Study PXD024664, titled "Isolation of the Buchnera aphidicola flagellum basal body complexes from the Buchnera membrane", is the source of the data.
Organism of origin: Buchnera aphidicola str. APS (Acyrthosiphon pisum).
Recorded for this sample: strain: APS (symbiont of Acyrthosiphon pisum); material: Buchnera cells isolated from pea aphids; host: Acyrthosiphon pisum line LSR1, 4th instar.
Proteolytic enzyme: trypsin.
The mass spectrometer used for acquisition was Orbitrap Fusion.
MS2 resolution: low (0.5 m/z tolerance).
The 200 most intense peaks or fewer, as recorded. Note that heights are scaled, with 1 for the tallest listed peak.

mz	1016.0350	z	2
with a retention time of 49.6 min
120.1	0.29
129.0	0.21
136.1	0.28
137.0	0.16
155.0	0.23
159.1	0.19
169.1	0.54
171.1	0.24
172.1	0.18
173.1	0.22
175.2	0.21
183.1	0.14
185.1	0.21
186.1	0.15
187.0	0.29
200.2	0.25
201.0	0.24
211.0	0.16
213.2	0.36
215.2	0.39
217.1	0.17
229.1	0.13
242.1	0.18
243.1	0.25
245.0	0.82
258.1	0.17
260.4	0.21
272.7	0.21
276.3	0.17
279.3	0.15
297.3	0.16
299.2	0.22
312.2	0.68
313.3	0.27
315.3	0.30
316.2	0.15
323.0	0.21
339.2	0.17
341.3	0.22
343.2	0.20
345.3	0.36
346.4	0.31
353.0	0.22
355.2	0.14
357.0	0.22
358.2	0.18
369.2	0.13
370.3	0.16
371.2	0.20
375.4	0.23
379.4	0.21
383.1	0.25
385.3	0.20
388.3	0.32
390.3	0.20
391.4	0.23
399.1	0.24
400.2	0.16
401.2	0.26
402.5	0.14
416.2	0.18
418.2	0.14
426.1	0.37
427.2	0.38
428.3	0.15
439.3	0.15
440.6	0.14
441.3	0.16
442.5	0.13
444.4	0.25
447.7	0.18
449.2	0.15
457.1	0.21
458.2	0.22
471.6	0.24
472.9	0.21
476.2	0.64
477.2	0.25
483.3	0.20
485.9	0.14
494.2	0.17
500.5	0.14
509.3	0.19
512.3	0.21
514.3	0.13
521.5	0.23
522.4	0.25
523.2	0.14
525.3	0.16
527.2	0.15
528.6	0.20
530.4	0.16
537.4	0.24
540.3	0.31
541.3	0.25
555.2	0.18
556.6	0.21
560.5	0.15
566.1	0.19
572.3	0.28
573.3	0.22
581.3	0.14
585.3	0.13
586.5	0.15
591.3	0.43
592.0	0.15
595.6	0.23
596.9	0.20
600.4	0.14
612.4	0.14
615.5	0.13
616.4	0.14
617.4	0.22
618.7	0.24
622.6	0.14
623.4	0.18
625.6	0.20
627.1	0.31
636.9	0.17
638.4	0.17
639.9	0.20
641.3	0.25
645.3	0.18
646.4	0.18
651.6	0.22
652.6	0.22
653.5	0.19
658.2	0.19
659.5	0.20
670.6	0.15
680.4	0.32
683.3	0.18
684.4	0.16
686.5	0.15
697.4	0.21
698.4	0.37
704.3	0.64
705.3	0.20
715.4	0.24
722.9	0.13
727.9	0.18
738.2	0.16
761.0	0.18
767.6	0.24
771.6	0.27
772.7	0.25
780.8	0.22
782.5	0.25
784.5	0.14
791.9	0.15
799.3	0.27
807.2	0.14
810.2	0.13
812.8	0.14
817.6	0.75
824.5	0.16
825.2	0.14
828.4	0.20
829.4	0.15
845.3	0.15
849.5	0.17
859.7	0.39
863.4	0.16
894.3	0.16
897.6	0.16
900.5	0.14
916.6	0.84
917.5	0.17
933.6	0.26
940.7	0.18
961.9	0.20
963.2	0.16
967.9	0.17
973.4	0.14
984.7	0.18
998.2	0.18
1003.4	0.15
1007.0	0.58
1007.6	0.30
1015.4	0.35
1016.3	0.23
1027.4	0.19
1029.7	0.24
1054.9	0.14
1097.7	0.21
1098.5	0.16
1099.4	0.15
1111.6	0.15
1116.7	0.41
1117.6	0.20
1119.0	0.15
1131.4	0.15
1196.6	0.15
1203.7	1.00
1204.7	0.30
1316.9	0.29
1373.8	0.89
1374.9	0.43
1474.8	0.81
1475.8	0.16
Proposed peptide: QADELTGLSSIVILDTAER
Probability: 0.99
Competing matches: nothing close
Elemental formula: C86H147N23O33 | Theoretical neutral mass: 2030.0532 Da | Matched intensity: 26% | Cleavages seen: 13 of 18 | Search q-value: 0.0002 | Protein: DNA-directed RNA polymerase subunit beta' (rpoC, P57145) | Protein positions: 1049-1067 | Stretches of unproven order: Q1-A2, D3-L5, T16-E18
Peak identities: 175.2 y1; 476.2 y4; 591.3 y5; 704.3 y6; 817.6 y7; 916.6 y8; 1029.7 y9; 1116.7 y10; 1203.7 y11; 1373.8 y13; 1474.8 y14; 200.2 b2; 715.4 b7; 828.4 b8; 183.1 b2-17; 426.1 b4-18; 427.2 b4-17; 540.3 b5-17; 641.3 b6-17; 697.4 b7-18; 698.4 b7-17; 1196.6 b12-18; 416.2 a4; 1007.0 p-18(2+); 477.2 y4 isotope; 705.3 y6 isotope; 917.5 y8 isotope; 1117.6 y10 isotope; 1204.7 y11 isotope; 1374.9 y13 isotope; 1475.8 y14 isotope